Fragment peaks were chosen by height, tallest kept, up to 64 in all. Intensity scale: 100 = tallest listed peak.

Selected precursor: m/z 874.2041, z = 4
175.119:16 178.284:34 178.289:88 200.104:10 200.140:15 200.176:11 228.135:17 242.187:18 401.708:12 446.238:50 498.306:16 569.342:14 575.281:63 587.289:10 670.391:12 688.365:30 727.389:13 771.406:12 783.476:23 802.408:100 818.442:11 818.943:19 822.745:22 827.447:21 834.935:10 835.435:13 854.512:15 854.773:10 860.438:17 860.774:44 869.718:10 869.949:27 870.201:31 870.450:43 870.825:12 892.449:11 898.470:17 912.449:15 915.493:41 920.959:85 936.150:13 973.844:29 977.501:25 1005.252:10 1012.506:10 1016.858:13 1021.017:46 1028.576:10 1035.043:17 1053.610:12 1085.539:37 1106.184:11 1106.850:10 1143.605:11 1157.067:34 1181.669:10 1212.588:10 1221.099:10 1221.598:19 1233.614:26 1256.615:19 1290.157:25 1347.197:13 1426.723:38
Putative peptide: AKNALATIAQAQE[Methyl]ESLGDNKPADDLLNLEGVDR [0.85]; or AKNALATIAQAQEE[Methyl]SLGDNKPADDLLNLEGVDR [0.05]
Mods: methylation on E13
Molecular formula: C147H245N43O55
Explained intensity: 82%
Bonds covered: 24 of 32
Organism: Escherichia coli
Order not fixed by the main ion series: A1-K2, N3-L5, N19-K20, P21-D23, G30-D32
Peak assignments for the leading candidate: y1 175.12, y4 446.24, y5 575.28, y6 688.37, y7 802.41, y7^2 401.71, y8 915.49, y9 1028.58, y10 1143.61, y13 1426.72, y15^2 834.94, y16^2 892.45, y17^2 920.96, y18^2 977.50, y19^2 1021.02, y20^2 1085.54, y21^2 1157.07, y22^2 1221.10, y23^2 1256.62, b2 200.14, b5 498.31, b6 569.34, b7 670.39, b8 783.48, b9 854.51, b11 1053.61, b12 1181.67, b14^2 727.39, b16^2 827.45, b24^2 1233.61, b24^3 822.75, b25^2 1290.16, b25^3 860.44, b27^3 936.15, b28^3 973.84, b29^3 1016.86, y8-17 898.47, y17-17^2 912.45, y19-17^2 1012.51, y22-17^2 1212.59, b16-18^2 818.44, p-17^4 869.95, AQ internal 200.10, LN internal 228.14, b16-18^2+i 818.94, y15^2+i 835.44, b25^3+i 860.77, p-17^4+i 870.20, p-17^4+2i 870.45, y22^2+i 1221.60

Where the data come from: Sample from Escherichia coli. Experimental condition: fraction: peptide SEC fraction 5. Protease for the digest: trypsin. Which instrument and fragmentation? Orbitrap Fusion Lumos and HCD.